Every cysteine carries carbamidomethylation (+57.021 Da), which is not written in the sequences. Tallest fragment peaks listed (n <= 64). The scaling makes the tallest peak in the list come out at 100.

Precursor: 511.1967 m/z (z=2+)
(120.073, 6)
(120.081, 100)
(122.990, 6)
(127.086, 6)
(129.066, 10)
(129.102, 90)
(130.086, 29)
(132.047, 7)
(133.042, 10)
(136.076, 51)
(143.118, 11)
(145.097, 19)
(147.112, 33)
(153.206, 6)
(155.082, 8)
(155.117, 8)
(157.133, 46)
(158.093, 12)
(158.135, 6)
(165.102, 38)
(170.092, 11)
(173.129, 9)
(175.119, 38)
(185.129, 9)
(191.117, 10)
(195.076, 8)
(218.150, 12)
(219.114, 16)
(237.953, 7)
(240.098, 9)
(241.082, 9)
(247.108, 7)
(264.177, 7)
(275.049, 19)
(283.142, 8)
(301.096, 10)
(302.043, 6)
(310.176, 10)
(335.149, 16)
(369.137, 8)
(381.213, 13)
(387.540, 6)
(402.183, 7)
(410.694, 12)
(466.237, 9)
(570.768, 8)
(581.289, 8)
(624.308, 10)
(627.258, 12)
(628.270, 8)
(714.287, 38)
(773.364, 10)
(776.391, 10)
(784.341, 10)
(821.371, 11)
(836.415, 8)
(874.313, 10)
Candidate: FCSYECR 0.95
Formula: C42H60N12O14S2
Theoretical neutral mass: 1020.3793 Da
Cleavages seen: 5 of 6
Fragment ions: {"y1": 175.119, "y2": 335.149, "y4": 627.258, "y5": 714.287, "y6": 874.313, "y1-NH3": 158.093, "Imm-F": 120.081, "Imm-C(cam)": 133.042, "Imm-Y": 136.076}

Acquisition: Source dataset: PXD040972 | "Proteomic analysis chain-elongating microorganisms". Peptides were produced with trypsin as the protease. The mass spectrometer used was Q Exactive, with HCD as the fragmentation method.